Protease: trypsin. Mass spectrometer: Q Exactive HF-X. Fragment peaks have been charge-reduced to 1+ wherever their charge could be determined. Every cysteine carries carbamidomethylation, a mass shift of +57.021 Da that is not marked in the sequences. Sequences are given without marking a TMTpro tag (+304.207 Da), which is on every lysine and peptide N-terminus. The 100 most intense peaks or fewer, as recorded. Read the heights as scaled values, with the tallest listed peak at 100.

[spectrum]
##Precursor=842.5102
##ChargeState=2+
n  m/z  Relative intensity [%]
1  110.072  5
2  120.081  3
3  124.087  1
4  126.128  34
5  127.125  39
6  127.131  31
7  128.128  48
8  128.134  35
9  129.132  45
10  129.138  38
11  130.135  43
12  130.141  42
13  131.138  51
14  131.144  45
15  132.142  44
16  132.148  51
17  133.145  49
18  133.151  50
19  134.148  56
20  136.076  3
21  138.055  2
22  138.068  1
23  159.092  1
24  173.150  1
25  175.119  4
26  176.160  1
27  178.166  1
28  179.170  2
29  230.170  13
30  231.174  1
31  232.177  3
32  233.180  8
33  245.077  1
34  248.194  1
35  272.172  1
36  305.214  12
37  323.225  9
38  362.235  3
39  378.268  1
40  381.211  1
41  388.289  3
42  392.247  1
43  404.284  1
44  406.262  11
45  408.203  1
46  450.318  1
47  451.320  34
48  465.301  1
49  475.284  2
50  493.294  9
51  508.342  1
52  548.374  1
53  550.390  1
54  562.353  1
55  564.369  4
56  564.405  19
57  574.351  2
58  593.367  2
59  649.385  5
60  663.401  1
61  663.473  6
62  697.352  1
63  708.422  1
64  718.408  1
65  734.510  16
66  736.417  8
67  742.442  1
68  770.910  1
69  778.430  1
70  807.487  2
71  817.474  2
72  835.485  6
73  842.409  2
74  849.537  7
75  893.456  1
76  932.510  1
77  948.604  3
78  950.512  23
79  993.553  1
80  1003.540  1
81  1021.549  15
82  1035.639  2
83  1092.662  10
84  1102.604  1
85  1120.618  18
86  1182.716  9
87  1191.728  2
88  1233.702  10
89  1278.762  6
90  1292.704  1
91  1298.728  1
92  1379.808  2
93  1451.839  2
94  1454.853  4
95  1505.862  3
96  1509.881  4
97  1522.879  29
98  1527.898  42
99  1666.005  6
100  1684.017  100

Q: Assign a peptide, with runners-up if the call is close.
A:
  TSVGSVDAVLK [confident, 99%]

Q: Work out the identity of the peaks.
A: reporter ion = 126.13; reporter ion = 127.13; reporter ion = 127.13; reporter ion = 128.13; reporter ion = 128.13; reporter ion = 129.13; reporter ion = 129.14; reporter ion = 130.14; reporter ion = 130.14; reporter ion = 131.14; reporter ion = 131.14; reporter ion = 132.14; reporter ion = 132.15; reporter ion = 133.15; reporter ion = 133.15; reporter ion = 134.15; whole tag = 305.21; a1 = 378.27; b1 = 406.26; y1 = 451.32; a2 = 465.30; b2-H2O = 475.28; b2 = 493.29; a3 = 564.37; y2 = 564.41; b3-H2O = 574.35; b4 = 649.39; y3 = 663.47; a5 = 708.42; b5-H2O = 718.41; y4 = 734.51; b5 = 736.42; a6 = 807.49; b6-H2O = 817.47; b6 = 835.49; y5 = 849.54; b7-H2O = 932.51; y6 = 948.60; b7 = 950.51; a8 = 993.55; b8-H2O = 1003.54; b8 = 1021.55; y7 = 1035.64; y8 = 1092.66; b9-H2O = 1102.60; b9 = 1120.62; y9 = 1191.73; b10 = 1233.70; y10 = 1278.76; prec = 1684.02

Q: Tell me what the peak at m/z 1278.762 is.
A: Identity of m/z 1278.762: y10 - the last 10 residues (SVGSVDAVLK), charge 1+.

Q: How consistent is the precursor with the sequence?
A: The expected m/z is 842.5105, making the error -0.3 ppm.

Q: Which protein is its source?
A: Nuclear nucleic acid-binding protein C1D (C1D, A0A9F5IAA4), residues 30 to 40.